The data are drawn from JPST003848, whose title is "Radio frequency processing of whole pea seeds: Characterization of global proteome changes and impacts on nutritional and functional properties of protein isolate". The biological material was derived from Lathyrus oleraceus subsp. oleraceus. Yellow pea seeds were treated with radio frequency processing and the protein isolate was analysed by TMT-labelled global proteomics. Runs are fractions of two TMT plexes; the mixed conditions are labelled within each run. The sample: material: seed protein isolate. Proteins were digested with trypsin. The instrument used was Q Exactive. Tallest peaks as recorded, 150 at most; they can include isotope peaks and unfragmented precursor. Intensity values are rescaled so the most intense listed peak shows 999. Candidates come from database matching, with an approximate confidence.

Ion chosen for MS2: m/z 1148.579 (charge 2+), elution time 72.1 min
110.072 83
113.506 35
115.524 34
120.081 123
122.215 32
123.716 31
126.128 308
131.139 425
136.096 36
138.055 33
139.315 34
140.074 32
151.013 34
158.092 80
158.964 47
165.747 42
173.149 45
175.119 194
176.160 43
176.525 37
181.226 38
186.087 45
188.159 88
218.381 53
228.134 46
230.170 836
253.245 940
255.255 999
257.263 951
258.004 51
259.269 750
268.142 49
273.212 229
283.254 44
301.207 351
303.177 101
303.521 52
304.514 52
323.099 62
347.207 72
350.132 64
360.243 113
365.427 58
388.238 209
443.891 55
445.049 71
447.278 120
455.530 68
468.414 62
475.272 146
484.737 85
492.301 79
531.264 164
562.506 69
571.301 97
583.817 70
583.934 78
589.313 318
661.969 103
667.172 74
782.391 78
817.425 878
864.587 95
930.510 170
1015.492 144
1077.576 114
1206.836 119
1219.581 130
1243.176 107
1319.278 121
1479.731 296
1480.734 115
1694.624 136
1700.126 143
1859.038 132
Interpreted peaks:
y1: 175.119
y2: 303.177
y4: 531.264
y9: 1015.492
y11: 1219.581
y13: 1479.731
b1: 301.207
b2: 388.238
b3: 475.272
b4: 589.313
b6: 817.425
b7: 930.510
b8: 1077.576
y1-NH3: 158.092
b4-H2O: 571.301
a1: 273.212
a2: 360.243
a3: 447.278
immonium F: 120.081
cleaved tag: 230.170
reporter ion: 126.128
reporter ion: 131.139
y13 isotope: 1480.734
Shortlist:
- [TMT6plex]-ASSNLDLFGFGINAENNQR [very high]
PTMs: a TMT 6/10/11-plex tag on the N-terminus
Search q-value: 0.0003
Protein's organism: Pisum sativum
Measured neutral mass: 2295.143 Da